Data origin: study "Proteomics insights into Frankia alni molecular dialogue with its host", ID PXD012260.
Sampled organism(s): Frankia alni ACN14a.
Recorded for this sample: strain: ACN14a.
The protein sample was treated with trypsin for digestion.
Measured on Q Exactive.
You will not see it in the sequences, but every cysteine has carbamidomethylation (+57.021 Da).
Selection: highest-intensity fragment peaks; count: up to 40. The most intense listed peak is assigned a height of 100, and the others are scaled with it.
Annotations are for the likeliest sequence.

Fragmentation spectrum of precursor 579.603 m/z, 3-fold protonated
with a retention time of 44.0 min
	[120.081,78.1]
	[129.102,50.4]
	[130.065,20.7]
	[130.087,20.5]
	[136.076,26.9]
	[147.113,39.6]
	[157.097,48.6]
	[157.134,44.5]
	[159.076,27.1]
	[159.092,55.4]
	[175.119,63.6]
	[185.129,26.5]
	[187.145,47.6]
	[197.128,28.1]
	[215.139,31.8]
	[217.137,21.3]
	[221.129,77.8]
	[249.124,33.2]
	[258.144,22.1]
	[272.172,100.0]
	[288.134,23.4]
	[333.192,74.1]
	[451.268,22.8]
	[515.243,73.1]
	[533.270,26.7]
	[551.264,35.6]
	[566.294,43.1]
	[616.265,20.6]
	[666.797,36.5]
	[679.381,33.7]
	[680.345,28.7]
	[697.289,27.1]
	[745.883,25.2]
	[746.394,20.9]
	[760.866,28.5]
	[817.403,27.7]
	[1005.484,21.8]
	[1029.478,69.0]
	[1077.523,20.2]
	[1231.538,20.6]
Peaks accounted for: 120.081: F immonium, 129.102: a2, 130.087: y1-NH3, 147.113: y1, 157.097: b2, 159.076: GT internal, 159.092: W immonium, 221.129: TF-CO internal, 249.124: TF internal, 258.144: b3, 333.192: y2, 515.243: y8^2+, 533.270: y4, 666.797: y11^2+, 680.345: y5, 817.403: y6, 1029.478: y8, 1231.538: y10
Shortlist:
* VGTFTSDPDHFAEWK (confidence 0.99)
Modifications: none; Theoretical neutral mass: 1735.7842 Da; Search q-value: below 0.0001; Source protein: Type I restriction enzyme endonuclease subunit (FRAAL4994, Q0RFV5); Position in protein: 230-244; Organism: Frankia alni; Neutral mass: 1735.787 Da; Residues the ladder does not order: V1-G2, S6-D7, P8-D9, A12-E13